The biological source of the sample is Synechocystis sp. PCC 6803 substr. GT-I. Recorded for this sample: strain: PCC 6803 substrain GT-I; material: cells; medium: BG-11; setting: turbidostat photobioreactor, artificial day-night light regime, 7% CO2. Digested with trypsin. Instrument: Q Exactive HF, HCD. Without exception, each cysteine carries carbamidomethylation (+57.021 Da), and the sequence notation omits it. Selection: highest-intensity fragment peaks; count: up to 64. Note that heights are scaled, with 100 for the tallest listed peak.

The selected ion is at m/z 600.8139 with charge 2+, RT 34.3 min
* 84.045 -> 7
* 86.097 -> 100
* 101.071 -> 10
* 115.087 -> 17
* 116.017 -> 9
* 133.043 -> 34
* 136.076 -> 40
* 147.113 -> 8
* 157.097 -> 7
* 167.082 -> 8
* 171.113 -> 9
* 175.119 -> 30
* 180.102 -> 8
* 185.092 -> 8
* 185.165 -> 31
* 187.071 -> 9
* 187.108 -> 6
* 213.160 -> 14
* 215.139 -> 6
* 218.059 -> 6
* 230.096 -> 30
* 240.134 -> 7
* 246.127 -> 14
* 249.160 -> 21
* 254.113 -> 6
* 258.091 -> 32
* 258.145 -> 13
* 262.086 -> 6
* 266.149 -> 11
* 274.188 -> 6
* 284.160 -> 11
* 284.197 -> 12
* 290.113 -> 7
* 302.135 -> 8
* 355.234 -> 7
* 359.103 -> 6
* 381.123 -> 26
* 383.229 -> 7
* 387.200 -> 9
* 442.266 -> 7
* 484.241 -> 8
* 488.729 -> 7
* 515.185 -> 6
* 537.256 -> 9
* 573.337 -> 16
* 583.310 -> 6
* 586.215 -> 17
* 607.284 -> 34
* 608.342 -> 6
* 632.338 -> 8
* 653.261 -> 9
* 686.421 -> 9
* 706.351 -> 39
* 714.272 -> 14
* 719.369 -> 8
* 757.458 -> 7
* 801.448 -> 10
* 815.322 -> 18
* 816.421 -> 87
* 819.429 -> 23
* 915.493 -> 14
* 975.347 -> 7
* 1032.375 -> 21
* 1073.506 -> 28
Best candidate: ADVNDLANLQK (confidence 99%)
Molecular formula: C50H85N15O19 | Monoisotopic mass: 1199.6146 Da | Precursor mass error: -1.1 ppm | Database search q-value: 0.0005 | Source protein: CDP-glucose-4,6-dehydratase (rfbG, P72886) | Residues: 65-75 | Taxon: Synechocystis sp. | Precursor neutral mass: 1199.613 Da
Peaks accounted for: Imm-Q-NH3 (84.045) | Imm-L/I (86.097) | Imm-Q (101.071) | y1 (147.113) | b2 (187.071) | a3 (258.145) | y5 (573.337) | y6 (686.421) | y7 (801.448) | y8 (915.493)
Apparently also in the isolation window: YGCLVGYPDR (2+, m/z 600.28): y1 (175.119) | b3 (381.123) | y3 (387.200) | y5 (607.284) | y6 (706.351)